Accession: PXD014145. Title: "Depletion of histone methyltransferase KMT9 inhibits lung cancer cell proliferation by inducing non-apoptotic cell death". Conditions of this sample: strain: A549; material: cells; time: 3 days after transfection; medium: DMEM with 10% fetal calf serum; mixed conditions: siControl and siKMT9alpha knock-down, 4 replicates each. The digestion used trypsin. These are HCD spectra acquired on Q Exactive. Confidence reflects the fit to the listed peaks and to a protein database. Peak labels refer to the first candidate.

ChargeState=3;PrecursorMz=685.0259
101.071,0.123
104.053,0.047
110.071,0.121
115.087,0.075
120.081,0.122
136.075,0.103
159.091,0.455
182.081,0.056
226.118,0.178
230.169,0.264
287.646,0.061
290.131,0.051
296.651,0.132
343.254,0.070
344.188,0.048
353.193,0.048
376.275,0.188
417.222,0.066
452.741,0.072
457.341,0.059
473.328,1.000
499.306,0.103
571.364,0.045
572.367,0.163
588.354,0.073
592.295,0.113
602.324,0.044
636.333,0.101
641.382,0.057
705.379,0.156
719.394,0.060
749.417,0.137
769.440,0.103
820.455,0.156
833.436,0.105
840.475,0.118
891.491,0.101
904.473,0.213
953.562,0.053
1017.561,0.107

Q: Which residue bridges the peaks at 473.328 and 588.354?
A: The two peaks differ by 115.026; this matches aspartate (D), residue mass 115.027.

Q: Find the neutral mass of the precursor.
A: That works out to 2052.056 Da: (m/z − 1.00728) × 3.

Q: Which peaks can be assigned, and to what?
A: 101.071 = imm(Q) | 104.053 = imm(M) | 159.091 = imm(W) | 230.169 = cleaved tag | 376.275 = y1 | 473.328 = y2 | 588.354 = y3 | 592.295 = b3 | 641.382 = b4-CH4SO | 705.379 = b4 | 719.394 = y4 | 769.440 = b5-CH4SO | 833.436 = b5 | 840.475 = b6-CH4SO | 904.473 = b6 | 953.562 = b7-CH4SO | 1017.561 = b7

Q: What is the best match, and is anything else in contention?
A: [+229.1629]-M[+15.9949]NTLQAIWMMDPK[+229.1629]
Confidence: firm

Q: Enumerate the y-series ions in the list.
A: y1, y2, y3 and y4.